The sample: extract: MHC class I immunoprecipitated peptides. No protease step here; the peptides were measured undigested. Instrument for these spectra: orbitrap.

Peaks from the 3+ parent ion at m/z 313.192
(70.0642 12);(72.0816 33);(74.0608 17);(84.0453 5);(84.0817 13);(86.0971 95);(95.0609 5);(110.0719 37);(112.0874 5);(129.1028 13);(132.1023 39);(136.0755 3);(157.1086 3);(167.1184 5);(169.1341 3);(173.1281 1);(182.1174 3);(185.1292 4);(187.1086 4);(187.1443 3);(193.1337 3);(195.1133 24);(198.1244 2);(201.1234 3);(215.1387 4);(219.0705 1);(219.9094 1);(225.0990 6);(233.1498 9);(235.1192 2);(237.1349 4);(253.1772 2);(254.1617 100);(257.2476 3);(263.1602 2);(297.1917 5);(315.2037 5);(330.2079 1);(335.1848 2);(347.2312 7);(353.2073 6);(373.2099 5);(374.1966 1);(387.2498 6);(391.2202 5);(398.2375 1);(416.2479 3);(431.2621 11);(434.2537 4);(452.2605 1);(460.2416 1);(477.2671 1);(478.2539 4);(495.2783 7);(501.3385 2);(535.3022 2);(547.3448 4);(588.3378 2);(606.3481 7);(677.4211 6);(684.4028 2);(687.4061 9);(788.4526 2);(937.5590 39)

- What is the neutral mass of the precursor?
  936.554 Da, obtained as 3 × (m/z − 1.00728).

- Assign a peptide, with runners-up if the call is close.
  RPHSKVTL
Probability: 99%

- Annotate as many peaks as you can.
  254.1617: b_2, 86.0971: Imm-L/I, 937.5590: p, 132.1023: y_1, 110.0719: Imm-H, 72.0816: Imm-V, 74.0608: Imm-T, 84.0817: Imm-K-NH3, 70.0642: Imm-P, 233.1498: y_2, 687.4061: b_6-H2O, 606.3481: b_5, 225.0990: HS internal, 112.0874: Imm-R-NH3, 315.2037: SKV internal, 373.2099: b_3-H2O, 391.2202: b_3, 297.1917: SKV-H2O internal, 478.2539: b_4, 187.1086: b_3-H2O^2+, 237.1349: b_2-NH3, 215.1387: y_2-H2O, 547.3448: y_5, 201.1234: VT internal, 416.2479: SKVT internal, 788.4526: b_7-H2O, 684.4028: y_6, 588.3378: b_5-H2O, 235.1192: PH internal, 452.2605: HSKV internal, 173.1281: VT-CO internal, 374.1966: b_3-NH3, 460.2416: b_4-H2O

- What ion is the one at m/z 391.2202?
  That's b_3 at m/z 391.2202, in other words the first 3 residues (RPH), charge 1+.

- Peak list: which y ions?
  y1, y2, y5 and y6.

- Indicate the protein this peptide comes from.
  Apoptosis-resistant E3 ubiquitin protein ligase 1 (AREL1, O15033), residues 457 to 464.

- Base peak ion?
  m/z 254.1617 is identified as b_2, representing the first 2 residues (RP), charge 1+.